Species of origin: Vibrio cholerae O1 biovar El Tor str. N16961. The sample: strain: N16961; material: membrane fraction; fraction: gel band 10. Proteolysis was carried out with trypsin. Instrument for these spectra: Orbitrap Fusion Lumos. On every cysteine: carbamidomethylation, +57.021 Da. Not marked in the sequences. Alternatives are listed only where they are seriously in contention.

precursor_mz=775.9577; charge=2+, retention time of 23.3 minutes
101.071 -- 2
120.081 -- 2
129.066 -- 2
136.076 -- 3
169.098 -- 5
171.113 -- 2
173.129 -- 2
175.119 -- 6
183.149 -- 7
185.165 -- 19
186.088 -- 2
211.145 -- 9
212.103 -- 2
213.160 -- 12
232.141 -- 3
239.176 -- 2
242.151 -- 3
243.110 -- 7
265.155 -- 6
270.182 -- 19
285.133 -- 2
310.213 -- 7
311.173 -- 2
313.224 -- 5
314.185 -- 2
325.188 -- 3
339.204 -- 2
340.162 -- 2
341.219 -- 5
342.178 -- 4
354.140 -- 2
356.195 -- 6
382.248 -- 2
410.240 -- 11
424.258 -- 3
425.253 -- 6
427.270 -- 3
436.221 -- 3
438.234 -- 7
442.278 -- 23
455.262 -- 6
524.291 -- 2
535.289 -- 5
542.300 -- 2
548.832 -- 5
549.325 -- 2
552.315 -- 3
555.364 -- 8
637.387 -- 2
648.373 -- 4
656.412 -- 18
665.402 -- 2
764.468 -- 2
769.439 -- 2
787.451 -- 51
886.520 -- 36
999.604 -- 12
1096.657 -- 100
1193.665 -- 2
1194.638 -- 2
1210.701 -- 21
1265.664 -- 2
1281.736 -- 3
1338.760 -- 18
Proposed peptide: VLGANPLVMTLPIGR, probability 99%
Molecular formula: C70H123N19O18S; Precursor error: -0.4 ppm; Share of listed intensity explained: 89%; From protein: Elongation factor G 2 (fusA2, Q9KPM5); Location: 151-165; Measured neutral mass: 1549.901 Da
Peak labels: y_1 (175.12), y_2 (232.14), y_4 (442.28), y_5 (555.36), y_6 (656.41), y_7 (787.45), y_8 (886.52), y_9 (999.60), y_10 (1096.66), y_10++ (548.83), y_11 (1210.70), y_12 (1281.74), y_13 (1338.76), b_2 (213.16), b_3 (270.18), b_4 (341.22), b_5 (455.26), b_6 (552.32), b_7 (665.40), b_8 (764.47), y_4-NH3 (425.25), y_7-H2O (769.44), y_11-NH3 (1193.67), b_5-NH3 (438.23), b_6-NH3 (535.29), b_7-NH3 (648.37), a_2 (185.17), a_4 (313.22), a_5 (427.27), internal-GA-CO (101.07), internal-GA (129.07), internal-LG (171.11), internal-PL-CO (183.15), internal-AN (186.09), internal-PL (211.15), internal-NP (212.10), internal-LGA (242.15), internal-GAN (243.11), internal-PLV (310.21), internal-NPL (325.19), internal-GANP (340.16), internal-LGAN (356.20), internal-NPLV (424.26), internal-PLVMT (542.30)